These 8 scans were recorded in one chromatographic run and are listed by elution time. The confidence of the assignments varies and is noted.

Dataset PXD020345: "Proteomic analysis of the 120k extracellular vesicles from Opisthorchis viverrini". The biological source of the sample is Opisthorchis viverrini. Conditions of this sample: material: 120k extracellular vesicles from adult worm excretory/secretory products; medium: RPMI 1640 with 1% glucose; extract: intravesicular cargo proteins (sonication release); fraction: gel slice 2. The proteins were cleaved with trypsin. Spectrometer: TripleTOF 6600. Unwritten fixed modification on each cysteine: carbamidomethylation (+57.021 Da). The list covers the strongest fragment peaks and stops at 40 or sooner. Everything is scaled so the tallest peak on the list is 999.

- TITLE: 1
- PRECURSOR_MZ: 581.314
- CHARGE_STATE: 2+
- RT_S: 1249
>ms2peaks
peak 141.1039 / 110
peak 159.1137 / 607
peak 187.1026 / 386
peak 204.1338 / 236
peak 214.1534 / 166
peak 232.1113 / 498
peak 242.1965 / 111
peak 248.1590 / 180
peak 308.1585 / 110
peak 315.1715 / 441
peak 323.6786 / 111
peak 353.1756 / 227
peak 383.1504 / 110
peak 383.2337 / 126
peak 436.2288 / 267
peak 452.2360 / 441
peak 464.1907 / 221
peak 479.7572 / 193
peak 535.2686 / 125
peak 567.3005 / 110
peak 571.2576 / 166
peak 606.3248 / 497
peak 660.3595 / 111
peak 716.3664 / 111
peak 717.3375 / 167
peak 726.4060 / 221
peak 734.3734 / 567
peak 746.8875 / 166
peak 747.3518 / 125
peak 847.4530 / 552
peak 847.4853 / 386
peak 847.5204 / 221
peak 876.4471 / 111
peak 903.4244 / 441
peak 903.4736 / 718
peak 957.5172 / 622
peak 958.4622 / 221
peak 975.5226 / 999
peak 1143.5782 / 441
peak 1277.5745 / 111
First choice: SVQLQAVGMTK
How sure: high
Other possibilities: nothing close
Source protein: CD36 family protein (X801_07918, A0A1S8WPF5)
Interpreted peaks: 248.16 is y(2), 436.23 is y(4), 535.27 is y(5), 606.32 is y(6), 734.37 is y(7), 847.49 is y(8), 975.52 is y(9), 187.10 is b(2), 315.17 is b(3), 726.41 is b(7), 716.37 is y(7)-H2O, 717.34 is y(7)-NH3, 957.52 is y(9)-H2O, 958.46 is y(9)-NH3, 479.76 is y(9)-NH3++, 159.11 is a(2)

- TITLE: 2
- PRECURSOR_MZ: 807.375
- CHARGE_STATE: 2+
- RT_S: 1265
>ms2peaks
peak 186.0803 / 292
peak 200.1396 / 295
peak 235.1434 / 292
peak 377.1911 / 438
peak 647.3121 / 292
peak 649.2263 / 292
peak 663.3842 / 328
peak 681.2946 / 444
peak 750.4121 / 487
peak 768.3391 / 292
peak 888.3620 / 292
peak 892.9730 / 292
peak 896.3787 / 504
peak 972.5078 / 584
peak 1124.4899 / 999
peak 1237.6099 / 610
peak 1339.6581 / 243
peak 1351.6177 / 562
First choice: YVNIDIQSGCSETK
How sure: fairly high
Other possibilities: nothing close
Interpreted peaks: 681.29 is y(6), 768.34 is y(7), 896.38 is y(8), 1124.49 is y(10), 1237.61 is y(11), 1351.62 is y(12), 377.19 is b(3), 972.51 is b(9)-H2O, 235.14 is a(2)

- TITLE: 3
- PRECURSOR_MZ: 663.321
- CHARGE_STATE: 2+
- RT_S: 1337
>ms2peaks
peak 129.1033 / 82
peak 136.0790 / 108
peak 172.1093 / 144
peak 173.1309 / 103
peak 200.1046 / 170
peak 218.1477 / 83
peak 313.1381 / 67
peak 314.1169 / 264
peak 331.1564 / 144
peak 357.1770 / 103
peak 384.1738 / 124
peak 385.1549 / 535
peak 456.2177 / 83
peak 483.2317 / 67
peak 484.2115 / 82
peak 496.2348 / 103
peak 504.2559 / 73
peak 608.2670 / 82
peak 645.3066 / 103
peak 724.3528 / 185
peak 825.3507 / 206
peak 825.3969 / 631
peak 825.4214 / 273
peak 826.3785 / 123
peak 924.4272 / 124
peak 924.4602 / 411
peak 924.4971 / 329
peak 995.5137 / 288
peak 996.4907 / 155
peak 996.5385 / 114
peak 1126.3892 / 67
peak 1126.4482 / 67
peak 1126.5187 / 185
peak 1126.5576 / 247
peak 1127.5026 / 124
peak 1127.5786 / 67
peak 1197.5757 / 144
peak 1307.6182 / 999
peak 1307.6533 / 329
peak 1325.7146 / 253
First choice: QAMAVTDIDYAK
How sure: high
Other possibilities: nothing close
Interpreted peaks: 218.15 is y(2), 496.23 is y(4), 724.35 is y(6), 825.40 is y(7), 924.46 is y(8), 995.51 is y(9), 1126.56 is y(10), 1197.58 is y(11), 200.10 is b(2), 331.16 is b(3), 129.10 is y(1)-H2O, 313.14 is b(3)-H2O, 314.12 is b(3)-NH3, 384.17 is b(4)-H2O, 385.15 is b(4)-NH3, 483.23 is b(5)-H2O, 484.21 is b(5)-NH3, 172.11 is a(2), 1127.58 is y(10) 13C

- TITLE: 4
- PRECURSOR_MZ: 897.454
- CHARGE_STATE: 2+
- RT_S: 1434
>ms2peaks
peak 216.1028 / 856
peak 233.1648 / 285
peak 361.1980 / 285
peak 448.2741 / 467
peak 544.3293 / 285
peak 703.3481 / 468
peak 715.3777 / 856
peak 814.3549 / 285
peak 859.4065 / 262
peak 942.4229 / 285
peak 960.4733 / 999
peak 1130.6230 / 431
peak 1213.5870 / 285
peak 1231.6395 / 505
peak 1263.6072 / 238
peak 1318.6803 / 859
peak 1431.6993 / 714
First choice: SQFISTGITGSPAGESVR
How sure: fairly high
Other possibilities: nothing close
Source protein: Sorting nexin (T265_00616, A0A075AC92)
Interpreted peaks: 715.38 is y(7), 859.41 is y(9), 960.47 is y(10), 1130.62 is y(12), 1231.64 is y(13), 1318.68 is y(14), 1431.70 is y(15), 216.10 is b(2), 1213.59 is y(13)-H2O, 703.35 is b(7)-H2O

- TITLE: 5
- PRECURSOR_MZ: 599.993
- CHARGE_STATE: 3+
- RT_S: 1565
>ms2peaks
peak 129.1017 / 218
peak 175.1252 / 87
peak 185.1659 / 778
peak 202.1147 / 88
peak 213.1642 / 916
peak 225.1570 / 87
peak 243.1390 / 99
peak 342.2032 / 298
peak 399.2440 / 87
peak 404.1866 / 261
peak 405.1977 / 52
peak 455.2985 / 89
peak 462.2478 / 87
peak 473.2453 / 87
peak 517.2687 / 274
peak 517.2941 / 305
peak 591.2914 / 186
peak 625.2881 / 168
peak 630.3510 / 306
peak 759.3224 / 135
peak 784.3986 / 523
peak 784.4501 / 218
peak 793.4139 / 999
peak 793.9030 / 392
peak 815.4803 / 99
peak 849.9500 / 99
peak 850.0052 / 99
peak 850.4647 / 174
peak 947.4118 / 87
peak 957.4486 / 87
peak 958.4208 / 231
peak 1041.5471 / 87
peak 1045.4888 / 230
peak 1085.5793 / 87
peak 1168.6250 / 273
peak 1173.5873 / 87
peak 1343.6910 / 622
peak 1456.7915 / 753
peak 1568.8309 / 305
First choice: VLEIGLKDDGQIINDR
How sure: high
Other possibilities: nothing close
Interpreted peaks: 175.13 is y(1), 404.19 is y(3), 517.27 is y(4), 630.35 is y(5), 1045.49 is y(9), 1173.59 is y(10), 1343.69 is y(12), 1456.79 is y(13), 793.41 is y(14)++, 849.95 is y(15)++, 213.16 is b(2), 342.20 is b(3), 455.30 is b(4), 1168.63 is b(11), 1568.83 is y(14)-NH3, 784.40 is y(14)-H2O++, 185.17 is a(2), 243.14 is internal-LE, 793.90 is y(14)++ 13C, 850.46 is y(15)++ 13C

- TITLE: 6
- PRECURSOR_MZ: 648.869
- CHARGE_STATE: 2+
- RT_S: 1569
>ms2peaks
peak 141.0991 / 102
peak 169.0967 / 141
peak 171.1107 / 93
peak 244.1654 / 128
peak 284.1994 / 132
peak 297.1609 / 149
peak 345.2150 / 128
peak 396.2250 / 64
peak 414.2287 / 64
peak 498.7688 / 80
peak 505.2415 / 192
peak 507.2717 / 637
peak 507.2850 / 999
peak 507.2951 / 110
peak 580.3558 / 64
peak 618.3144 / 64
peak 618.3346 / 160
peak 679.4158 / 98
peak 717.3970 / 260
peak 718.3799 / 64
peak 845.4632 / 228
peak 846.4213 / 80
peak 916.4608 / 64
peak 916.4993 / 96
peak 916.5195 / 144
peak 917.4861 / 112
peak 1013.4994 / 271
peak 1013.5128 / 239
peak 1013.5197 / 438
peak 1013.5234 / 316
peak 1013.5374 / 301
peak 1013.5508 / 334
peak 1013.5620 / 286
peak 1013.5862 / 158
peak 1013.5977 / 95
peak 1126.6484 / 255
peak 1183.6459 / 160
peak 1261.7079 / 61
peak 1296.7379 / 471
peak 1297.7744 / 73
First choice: IGLPAQVICTPK
How sure: high
Other possibilities: nothing close
Interpreted peaks: 244.17 is y(2), 345.22 is y(3), 505.24 is y(4), 618.33 is y(5), 717.40 is y(6), 845.46 is y(7), 916.50 is y(8), 1013.55 is y(9), 507.27 is y(9)++, 1126.65 is y(10), 1183.65 is y(11), 171.11 is b(2), 284.20 is b(3), 580.36 is b(6), 679.42 is b(7), 414.23 is y(7)-H2O++, 498.77 is y(9)-NH3++, 1296.74 is precursor, 297.16 is internal-PAQ, 396.23 is internal-PAQV

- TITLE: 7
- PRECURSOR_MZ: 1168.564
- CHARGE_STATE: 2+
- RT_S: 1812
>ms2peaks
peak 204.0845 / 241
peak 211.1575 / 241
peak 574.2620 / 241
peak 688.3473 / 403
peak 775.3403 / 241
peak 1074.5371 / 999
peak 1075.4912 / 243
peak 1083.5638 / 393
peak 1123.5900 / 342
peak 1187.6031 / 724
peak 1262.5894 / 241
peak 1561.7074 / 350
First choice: SASSAAVNSPGGYLPIDLEATCR
How sure: low
Other possibilities: nothing close
Interpreted peaks: 1074.54 is y(9), 1187.60 is y(10), 1561.71 is y(14), 574.26 is b(7), 688.35 is b(8), 775.34 is b(9), 1262.59 is b(14)

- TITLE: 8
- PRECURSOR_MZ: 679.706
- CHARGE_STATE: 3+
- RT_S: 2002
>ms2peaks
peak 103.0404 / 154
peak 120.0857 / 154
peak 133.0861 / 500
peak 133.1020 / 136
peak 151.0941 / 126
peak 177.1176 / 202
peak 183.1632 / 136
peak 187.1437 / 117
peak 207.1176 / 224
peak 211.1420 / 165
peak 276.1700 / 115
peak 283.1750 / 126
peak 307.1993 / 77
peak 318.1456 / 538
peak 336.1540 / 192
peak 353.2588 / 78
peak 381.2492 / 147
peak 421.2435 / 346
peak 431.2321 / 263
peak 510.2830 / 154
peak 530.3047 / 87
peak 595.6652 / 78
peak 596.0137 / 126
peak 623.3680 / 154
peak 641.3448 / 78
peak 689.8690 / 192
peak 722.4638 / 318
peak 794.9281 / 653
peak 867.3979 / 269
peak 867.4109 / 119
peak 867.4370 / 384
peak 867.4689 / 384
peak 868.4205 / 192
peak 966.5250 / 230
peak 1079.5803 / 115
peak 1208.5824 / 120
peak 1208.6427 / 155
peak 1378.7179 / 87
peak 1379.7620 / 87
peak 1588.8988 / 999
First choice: FSTLPLGIELVPEHVETR
How sure: high
Other possibilities: nothing close
Source protein: C2 domain-containing protein (T265_08582, A0A074ZD10)
Interpreted peaks: 276.17 is y(2), 641.34 is y(5), 867.44 is y(7), 966.53 is y(8), 1079.58 is y(9), 1208.64 is y(10), 1378.72 is y(12), 689.87 is y(12)++, 1588.90 is y(14), 794.93 is y(14)++, 336.15 is b(3), 318.15 is b(3)-H2O, 431.23 is b(4)-H2O, 120.09 is a(1), 207.12 is a(2), 211.14 is internal-LP, 381.25 is internal-LPLG